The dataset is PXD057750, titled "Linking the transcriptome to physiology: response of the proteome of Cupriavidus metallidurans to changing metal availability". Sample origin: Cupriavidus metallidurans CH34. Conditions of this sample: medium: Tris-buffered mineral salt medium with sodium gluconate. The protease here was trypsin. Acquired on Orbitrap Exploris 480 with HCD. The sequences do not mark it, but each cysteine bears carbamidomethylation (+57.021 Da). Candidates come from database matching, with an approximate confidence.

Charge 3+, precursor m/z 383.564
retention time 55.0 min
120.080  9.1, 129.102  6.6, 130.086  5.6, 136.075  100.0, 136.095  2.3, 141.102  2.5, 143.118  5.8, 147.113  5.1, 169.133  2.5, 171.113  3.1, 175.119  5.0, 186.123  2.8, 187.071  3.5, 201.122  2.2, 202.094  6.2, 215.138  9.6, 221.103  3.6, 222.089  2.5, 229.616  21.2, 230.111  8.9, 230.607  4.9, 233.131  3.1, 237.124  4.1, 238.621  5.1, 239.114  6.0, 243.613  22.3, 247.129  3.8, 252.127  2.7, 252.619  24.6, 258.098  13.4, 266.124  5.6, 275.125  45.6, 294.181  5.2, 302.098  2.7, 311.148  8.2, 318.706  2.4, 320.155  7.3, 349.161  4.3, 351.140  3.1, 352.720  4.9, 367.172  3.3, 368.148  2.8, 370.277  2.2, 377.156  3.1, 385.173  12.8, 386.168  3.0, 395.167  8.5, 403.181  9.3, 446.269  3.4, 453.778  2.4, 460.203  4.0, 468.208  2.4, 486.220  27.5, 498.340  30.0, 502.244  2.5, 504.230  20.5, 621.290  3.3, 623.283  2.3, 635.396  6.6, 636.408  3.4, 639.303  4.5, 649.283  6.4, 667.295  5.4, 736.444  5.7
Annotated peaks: 498.340 is y4+; 215.138 is a2+; 635.396 is y5+; 736.444 is y6+; 175.119 is y1+; 453.778 is y8++
Ranking:
* LEGITHPLIR (good, 90%)
Share of listed intensity explained: 11%; Source protein: Dephospho-CoA kinase (coaE, Q1LIP3); Position in protein: 83-92; Species: Cupriavidus metallidurans; Observed mass: 1147.670 Da; Order not fixed by the main ion series: L1-E2, G3-I4, P7-I9